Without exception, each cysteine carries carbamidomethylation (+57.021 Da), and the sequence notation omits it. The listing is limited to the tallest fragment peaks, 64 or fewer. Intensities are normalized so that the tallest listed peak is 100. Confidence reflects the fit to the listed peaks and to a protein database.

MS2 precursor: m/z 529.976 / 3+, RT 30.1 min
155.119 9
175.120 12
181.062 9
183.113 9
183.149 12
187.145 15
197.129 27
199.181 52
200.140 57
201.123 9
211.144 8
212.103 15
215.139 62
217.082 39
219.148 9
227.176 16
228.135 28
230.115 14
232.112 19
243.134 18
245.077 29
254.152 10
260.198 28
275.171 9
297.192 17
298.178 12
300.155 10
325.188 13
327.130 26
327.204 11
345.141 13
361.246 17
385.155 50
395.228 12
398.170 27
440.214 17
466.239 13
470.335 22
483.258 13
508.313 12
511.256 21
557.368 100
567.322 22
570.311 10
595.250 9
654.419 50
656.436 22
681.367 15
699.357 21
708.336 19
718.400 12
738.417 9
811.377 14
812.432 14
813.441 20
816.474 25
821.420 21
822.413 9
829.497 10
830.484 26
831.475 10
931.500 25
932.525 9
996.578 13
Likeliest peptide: IIEVHDNIPSPIIK 99%
Elemental formula: C73H122N18O21; Theoretical neutral mass: 1586.9032 Da; Intensity explained: 31%; Bond coverage: 9 of 13; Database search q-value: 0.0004; Observed mass: 1586.906 Da
Assignments: 187.145 = y3^2+, 199.181 = a2, 227.176 = b2, 260.198 = y2, 298.178 = internal-IPS, 325.188 = internal-NIP, 395.228 = internal-IPSP, 440.214 = internal-DNIP, 470.335 = y4, 508.313 = internal-PSPII, 557.368 = y5, 567.322 = y10^2+, 654.419 = y6, 821.420 = b7, 996.578 = y9

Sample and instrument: The sample: organism: Plasmodium falciparum; strain: NF54; extract: streptavidin pull-down of biotinylated proteins; method: nanoLC-MS/MS Orbitrap Exploris 480 DDA positive mode. Proteolytic enzyme: trypsin. Acquired with HCD fragmentation.